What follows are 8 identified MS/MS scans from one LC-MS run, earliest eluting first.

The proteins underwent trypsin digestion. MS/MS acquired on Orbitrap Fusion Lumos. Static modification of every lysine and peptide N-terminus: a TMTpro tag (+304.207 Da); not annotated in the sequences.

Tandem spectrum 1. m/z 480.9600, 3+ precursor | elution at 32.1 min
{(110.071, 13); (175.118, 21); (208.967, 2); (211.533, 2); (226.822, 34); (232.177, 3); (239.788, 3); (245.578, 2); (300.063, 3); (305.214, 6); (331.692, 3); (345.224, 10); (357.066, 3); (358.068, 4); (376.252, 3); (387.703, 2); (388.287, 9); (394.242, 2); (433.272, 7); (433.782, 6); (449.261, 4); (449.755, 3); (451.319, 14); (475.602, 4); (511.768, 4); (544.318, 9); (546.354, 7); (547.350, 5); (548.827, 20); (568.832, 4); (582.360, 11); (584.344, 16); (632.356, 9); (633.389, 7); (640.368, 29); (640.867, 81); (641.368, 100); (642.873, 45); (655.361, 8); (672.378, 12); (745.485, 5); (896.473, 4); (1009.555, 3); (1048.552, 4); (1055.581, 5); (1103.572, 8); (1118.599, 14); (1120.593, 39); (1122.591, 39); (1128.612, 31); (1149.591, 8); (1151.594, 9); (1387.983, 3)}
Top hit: EKTEAVR (85%)
Explained peaks:
| m/z | ion |
|---|---|
| 175.118 | y1 |
| 305.214 | intact tag |
| 345.224 | y3 |
| 433.782 | b2 2+ |
| 548.827 | b4 2+ |
| 584.344 | b5 2+ |

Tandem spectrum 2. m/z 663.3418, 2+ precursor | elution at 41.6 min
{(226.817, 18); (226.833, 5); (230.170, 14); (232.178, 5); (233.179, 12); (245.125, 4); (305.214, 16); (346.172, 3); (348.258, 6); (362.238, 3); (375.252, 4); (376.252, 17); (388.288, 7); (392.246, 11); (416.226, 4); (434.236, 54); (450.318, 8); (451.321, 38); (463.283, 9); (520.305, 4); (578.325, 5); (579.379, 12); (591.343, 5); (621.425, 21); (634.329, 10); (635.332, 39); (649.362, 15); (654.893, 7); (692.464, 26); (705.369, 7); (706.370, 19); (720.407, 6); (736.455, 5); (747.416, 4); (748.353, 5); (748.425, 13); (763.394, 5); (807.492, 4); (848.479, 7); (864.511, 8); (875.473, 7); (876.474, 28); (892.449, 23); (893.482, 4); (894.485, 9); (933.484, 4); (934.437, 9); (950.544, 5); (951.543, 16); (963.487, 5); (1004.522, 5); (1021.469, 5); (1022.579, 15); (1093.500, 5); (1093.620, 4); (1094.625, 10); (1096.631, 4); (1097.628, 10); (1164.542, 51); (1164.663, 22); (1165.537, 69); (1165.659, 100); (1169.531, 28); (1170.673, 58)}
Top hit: SWAAGDATSR (90%)
Explained peaks:
| m/z | ion |
|---|---|
| 245.125 | y2-NH3 |
| 305.214 | intact tag |
| 346.172 | y3-NH3 |
| 392.246 | b1 |
| 416.226 | y4-H2O |
| 434.236 | y4 |
| 578.325 | b2 |
| 649.362 | b3 |
| 720.407 | b4 |
| 748.353 | y8 |
| 892.449 | b6 |
| 934.437 | y9 |
| 963.487 | b7 |

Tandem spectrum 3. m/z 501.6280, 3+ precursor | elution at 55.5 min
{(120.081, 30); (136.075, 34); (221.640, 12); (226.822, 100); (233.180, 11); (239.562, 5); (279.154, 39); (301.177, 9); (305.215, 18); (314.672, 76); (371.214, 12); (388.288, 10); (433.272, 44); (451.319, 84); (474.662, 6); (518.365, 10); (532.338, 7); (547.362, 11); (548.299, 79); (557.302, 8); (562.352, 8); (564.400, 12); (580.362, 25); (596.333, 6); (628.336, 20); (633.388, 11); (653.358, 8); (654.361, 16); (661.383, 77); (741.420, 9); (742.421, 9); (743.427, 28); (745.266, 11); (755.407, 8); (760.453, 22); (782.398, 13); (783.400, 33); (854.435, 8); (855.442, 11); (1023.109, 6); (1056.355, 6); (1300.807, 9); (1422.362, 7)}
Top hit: QDLVYEK (99%)
Explained peaks:
| m/z | ion |
|---|---|
| 136.075 | immonium Y |
| 305.215 | intact tag |
| 433.272 | b1 |
| 451.319 | y1 |
| 548.299 | b2 |
| 562.352 | y2-H2O |
| 580.362 | y2 |
| 633.388 | a3 |
| 661.383 | b3 |
| 743.427 | y3 |
| 760.453 | b4 |

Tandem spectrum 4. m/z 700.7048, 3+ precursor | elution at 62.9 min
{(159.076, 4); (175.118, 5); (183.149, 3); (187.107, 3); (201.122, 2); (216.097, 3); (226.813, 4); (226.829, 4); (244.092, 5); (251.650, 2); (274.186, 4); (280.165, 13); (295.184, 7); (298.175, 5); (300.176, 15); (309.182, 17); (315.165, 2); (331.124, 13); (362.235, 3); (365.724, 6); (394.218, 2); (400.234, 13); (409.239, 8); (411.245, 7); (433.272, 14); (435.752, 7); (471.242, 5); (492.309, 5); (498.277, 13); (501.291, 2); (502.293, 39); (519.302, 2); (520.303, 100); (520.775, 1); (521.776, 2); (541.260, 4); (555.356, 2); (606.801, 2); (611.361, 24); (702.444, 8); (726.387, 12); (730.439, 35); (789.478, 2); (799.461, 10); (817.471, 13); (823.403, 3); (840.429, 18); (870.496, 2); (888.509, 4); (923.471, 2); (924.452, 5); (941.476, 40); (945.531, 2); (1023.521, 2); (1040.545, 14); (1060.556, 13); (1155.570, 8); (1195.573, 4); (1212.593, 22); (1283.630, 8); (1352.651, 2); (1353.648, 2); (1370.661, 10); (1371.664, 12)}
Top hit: GASPLSAGDVTNDLSHVR (99%)
Explained peaks:
| m/z | ion |
|---|---|
| 159.076 | internal AS |
| 175.118 | y1 |
| 201.122 | internal LS |
| 216.097 | internal TN |
| 244.092 | internal AGD |
| 274.186 | y2 |
| 280.165 | internal SPL-H2O |
| 298.175 | internal SPL |
| 315.165 | internal VTN |
| 331.124 | internal TND |
| 362.235 | b1 |
| 394.218 | y3-NH3 |
| 411.245 | y3 |
| 433.272 | b2 |
| 471.242 | y8 2+ |
| 492.309 | a3 |
| 498.277 | y4 |
| 502.293 | b3-H2O |
| 520.303 | b3 |
| 520.775 | y9 2+ |
| 541.260 | internal PLSAGD |
| 606.801 | y11 2+ |
| 611.361 | y5 |
| 702.444 | a5 |
| 726.387 | y6 |
| 730.439 | b5 |
| 789.478 | a6 |
| 799.461 | b6-H2O |
| 817.471 | b6 |
| 823.403 | y7-NH3 |
| 840.429 | y7 |
| 870.496 | b7-H2O |
| 888.509 | b7 |
| 923.471 | y8-H2O |
| 924.452 | y8-NH3 |
| 941.476 | y8 |
| 945.531 | b8 |
| 1023.521 | y9-NH3 |
| 1040.545 | y9 |
| 1060.556 | b9 |
| 1155.570 | y10 |
| 1195.573 | y11-NH3 |
| 1212.593 | y11 |
| 1283.630 | y12 |
| 1352.651 | y13-H2O |
| 1353.648 | y13-H2O iso1 |
| 1370.661 | y13 |
| 1371.664 | y13 iso1 |

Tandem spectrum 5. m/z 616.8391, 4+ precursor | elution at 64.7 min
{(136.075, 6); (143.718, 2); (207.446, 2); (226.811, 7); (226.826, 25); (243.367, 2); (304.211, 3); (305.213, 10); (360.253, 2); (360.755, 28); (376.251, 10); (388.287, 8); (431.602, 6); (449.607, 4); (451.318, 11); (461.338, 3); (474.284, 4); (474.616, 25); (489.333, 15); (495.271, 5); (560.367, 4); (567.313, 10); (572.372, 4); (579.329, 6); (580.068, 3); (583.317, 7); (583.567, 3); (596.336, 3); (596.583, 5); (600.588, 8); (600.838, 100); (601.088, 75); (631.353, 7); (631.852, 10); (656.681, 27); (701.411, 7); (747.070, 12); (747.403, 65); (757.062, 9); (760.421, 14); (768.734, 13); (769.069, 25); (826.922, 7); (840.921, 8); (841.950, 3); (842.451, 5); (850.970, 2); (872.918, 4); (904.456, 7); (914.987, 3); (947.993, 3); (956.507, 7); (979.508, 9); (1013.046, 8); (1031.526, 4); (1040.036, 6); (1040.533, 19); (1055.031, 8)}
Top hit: ALM[Oxidation]EYDESLRSELRK (99%)
Explained peaks:
| m/z | ion |
|---|---|
| 136.075 | immonium Y |
| 304.211 | y2 2+ |
| 305.213 | intact tag |
| 360.755 | y3 2+ |
| 376.251 | b1 |
| 431.602 | y8 3+ |
| 451.318 | y1 |
| 461.338 | a2 |
| 474.616 | y9 3+ |
| 489.333 | b2 |
| 567.313 | y11 3+ |
| 572.372 | b3-CH4SO |
| 600.838 | precursor-CH4SO 4+ |
| 601.088 | precursor-CH4SO 4+ iso1 |
| 701.411 | b4-CH4SO |
| 747.403 | b4-H2O |
| 760.421 | y10-NH3 2+ |
| 841.950 | y11-NH3 2+ |
| 842.451 | y11-NH3 2+ iso1 |
| 872.918 | b12 2+ |
| 914.987 | y12 2+ |
| 979.508 | b6-CH4SO |

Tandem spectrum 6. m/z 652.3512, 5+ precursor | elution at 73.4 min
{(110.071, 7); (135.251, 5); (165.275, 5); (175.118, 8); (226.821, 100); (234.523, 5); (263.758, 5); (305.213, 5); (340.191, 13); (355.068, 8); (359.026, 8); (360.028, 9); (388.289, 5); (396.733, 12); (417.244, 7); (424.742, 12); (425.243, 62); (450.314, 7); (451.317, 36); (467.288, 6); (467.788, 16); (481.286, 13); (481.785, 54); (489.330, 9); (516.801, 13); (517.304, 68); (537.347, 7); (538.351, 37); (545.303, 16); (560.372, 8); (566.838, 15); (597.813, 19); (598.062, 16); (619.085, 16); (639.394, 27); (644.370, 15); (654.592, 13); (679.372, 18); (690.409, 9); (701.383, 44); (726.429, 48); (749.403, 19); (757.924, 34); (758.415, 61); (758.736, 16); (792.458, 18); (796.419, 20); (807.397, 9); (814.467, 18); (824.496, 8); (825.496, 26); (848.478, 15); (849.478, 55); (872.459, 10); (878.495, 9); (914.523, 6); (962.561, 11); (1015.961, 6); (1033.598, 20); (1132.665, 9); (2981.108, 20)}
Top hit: LAAEQGRLEEIIQAHDGHNLNVQLER (90%)
Explained peaks:
| m/z | ion |
|---|---|
| 110.071 | immonium H |
| 175.118 | y1 |
| 305.213 | intact tag |
| 417.244 | y3 |
| 489.330 | b2 |
| 545.303 | y4 |
| 560.372 | b3 |
| 644.370 | y5 |
| 701.383 | b10 2+ |
| 749.403 | b11-NH3 2+ |
| 757.924 | b11 2+ |
| 758.415 | y6 |
| 796.419 | b19 3+ |
| 807.397 | y14-NH3 2+ |
| 814.467 | b12 2+ |
| 878.495 | b13 2+ |
Another precursor seems to contribute: VM[Oxidation]AGLGIAVVSTSK/3 at m/z 653.06, with y1 451.317, y2 538.351, y3 639.394, b4 679.372, y4 726.429, b5 792.458, y5 825.496, b6 849.478, b7 962.561, b8 1033.598, b9 1132.665

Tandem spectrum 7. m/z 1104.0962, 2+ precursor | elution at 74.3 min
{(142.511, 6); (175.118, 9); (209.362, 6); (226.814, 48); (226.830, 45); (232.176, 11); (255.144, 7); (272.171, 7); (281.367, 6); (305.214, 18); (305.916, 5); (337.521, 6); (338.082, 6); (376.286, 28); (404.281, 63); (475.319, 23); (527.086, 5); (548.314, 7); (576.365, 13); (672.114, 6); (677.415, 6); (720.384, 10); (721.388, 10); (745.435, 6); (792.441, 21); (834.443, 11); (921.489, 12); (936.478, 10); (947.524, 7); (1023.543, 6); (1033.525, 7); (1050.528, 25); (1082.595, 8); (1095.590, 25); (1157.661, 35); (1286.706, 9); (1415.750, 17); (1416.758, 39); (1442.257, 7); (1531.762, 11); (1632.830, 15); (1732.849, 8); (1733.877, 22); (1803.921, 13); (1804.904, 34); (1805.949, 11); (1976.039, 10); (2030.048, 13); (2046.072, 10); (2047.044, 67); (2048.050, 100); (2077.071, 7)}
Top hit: VATTDEEPILGQTYLPR (99%)
Explained peaks:
| m/z | ion |
|---|---|
| 175.118 | y1 |
| 255.144 | y2-NH3 |
| 272.171 | y2 |
| 305.214 | intact tag |
| 376.286 | a1 |
| 404.281 | b1 |
| 475.319 | b2 |
| 548.314 | y4 |
| 576.365 | b3 |
| 677.415 | b4 |
| 792.441 | b5 |
| 834.443 | y7 |
| 921.489 | b6 |
| 947.524 | y8 |
| 1050.528 | b7 |
| 1095.590 | precursor-NH3 2+ |
| 1157.661 | y10 |
| 1286.706 | y11 |
| 1415.750 | y12 |
| 1732.849 | y15 |
| 1803.921 | y16 |
| 1804.904 | b14-H2O |

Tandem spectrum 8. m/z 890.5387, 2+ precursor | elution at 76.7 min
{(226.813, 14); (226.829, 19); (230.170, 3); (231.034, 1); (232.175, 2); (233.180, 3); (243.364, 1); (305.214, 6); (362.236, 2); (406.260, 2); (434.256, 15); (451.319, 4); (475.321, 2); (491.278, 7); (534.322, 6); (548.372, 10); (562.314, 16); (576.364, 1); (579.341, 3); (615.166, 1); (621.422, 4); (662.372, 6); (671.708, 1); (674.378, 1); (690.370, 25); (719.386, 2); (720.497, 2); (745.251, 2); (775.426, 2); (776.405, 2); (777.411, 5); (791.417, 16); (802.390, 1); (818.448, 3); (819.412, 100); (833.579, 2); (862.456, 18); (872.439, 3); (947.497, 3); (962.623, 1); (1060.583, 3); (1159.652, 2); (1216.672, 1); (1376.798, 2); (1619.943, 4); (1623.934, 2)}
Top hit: VGEEVEIVGIK (90%)
Explained peaks:
| m/z | ion |
|---|---|
| 305.214 | intact tag |
| 451.319 | y1 |
| 621.422 | y3 |
| 719.386 | b4 |
| 720.497 | y4 |
| 818.448 | b5 |
| 833.579 | y5 |
| 947.497 | b6 |
| 962.623 | y6 |
| 1060.583 | b7 |
| 1159.652 | b8 |
| 1216.672 | b9 |
| 1376.798 | y10 |